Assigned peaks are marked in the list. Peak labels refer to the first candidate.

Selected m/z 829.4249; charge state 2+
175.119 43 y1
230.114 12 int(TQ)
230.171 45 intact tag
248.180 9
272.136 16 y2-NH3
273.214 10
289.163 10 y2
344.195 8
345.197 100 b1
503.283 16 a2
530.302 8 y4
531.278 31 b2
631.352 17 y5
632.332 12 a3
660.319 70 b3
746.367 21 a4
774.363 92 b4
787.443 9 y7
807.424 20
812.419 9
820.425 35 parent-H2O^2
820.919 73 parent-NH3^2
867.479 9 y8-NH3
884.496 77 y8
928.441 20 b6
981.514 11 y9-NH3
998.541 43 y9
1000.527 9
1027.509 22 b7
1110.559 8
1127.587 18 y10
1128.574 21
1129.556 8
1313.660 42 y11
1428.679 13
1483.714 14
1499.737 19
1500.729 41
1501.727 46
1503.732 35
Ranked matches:
#1 [+229.1629]-DWENPGVTQLNR (99%)
Molecular formula: C69[13C]4H113N20[15N]O23
Bond coverage: 10 of 11
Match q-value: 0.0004
Precursor neutral mass: 1656.835 Da

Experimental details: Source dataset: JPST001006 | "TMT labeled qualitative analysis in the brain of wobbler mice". The specimen is from Mus musculus. Experimental condition: material: brain; tmt mix: wobbler and wild type; fraction: 5. Protease used: trypsin. The data come from Q Exactive.